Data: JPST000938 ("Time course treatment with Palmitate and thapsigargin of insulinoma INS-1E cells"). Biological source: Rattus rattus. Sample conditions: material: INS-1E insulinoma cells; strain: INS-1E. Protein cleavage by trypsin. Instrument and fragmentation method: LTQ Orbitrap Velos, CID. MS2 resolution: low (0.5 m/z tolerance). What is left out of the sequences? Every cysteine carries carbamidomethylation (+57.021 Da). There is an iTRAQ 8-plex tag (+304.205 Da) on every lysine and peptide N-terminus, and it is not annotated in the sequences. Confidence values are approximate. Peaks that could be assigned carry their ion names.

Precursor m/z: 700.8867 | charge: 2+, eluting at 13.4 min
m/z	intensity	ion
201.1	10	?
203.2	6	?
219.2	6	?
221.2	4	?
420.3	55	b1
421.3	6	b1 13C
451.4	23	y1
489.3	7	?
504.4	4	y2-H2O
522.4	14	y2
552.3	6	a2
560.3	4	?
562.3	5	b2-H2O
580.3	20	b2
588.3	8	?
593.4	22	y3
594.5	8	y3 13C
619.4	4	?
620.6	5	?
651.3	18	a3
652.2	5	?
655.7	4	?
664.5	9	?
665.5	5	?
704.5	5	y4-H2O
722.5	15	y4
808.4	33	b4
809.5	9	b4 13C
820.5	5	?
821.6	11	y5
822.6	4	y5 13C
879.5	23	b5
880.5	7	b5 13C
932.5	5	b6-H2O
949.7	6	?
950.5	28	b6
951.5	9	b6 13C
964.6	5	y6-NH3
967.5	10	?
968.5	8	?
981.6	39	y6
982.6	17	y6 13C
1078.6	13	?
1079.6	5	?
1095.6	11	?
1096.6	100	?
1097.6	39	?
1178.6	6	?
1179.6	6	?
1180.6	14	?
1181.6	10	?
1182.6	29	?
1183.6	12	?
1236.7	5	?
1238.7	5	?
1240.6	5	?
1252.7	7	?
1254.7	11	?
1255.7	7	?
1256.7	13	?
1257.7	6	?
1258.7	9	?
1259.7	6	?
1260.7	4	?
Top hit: DCVEAAK [99%]
Modifications: only the fixed ones
Elemental formula: C45[13C]14H101N15[15N]2O19S
Monoisotopic mass: 1399.7591 Da
Precursor mass error: -0.2 ppm
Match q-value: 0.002
Observed mass: 1399.759 Da
Order taken from the database: none